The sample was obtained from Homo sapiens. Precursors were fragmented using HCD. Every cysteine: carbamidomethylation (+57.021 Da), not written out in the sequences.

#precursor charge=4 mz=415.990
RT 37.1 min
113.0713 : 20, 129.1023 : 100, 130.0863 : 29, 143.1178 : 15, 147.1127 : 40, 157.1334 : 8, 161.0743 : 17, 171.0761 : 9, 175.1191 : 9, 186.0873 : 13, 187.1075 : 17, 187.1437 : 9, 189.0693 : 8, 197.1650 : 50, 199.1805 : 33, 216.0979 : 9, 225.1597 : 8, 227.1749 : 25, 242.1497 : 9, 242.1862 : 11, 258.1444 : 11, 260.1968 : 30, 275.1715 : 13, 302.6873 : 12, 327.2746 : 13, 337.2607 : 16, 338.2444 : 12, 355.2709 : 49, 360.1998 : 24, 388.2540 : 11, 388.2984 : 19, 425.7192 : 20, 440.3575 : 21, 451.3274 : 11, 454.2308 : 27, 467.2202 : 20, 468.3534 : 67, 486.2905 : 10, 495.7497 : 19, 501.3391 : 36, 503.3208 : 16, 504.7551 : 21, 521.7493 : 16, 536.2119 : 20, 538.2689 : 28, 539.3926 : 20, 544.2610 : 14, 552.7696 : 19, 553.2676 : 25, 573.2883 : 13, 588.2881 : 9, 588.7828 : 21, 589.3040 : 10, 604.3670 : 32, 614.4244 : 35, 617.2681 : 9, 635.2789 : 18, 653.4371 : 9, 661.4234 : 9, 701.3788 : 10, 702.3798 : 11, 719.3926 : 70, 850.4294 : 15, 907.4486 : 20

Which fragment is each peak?
y1+ +K (147.1127); y2+ +I (260.1968); y4+ +DK (503.3208); y5+ +T (604.3670); y5++ (302.6873); y6+ +D (719.3926); y6++ (360.1998); y7+ +M (850.4294); y7++ (425.7192); y8+ +G (907.4486); y8++ (454.2308); y9++ +T (504.7551); b2+ +KI (242.1862); b3+ +L (355.2709); b4+ +I (468.3534); b5+ +A (539.3926); b6+ +N (653.4371); b13++ (701.3788); y1-H2O+ (129.1023); y1-NH3+ (130.0863); y4-NH3+ (486.2905); y9-H2O++ (495.7497); y10-H2O++ (552.7696); y10-NH3++ (553.2676); y11-H2O++ (588.2881); y11-NH3++ (588.7828); b2-NH3+ (225.1597); b3-H2O+ (337.2607); b3-NH3+ (338.2444); b4-NH3+ (451.3274); a3+ (327.2746); a4+ (440.3575); internal-GM-CO (161.0743); internal-AN (186.0873); internal-GM (189.0693); internal-IL-CO (199.1805); internal-NT (216.0979); internal-IL (227.1749)

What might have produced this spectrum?
KILIANTGMDTDKIK
Probability correct: 0.90
Lower-ranked matches: none close

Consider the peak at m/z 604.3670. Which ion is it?
The peak at m/z 604.3670 comes from y5+, that is, the last 5 residues (TDKIK), charge 1+.

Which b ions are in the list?
b2, b3, b4, b5, b6 and b13.

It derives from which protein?
T-complex protein 1 subunit beta (CCT2, P78371), residues 236 to 250.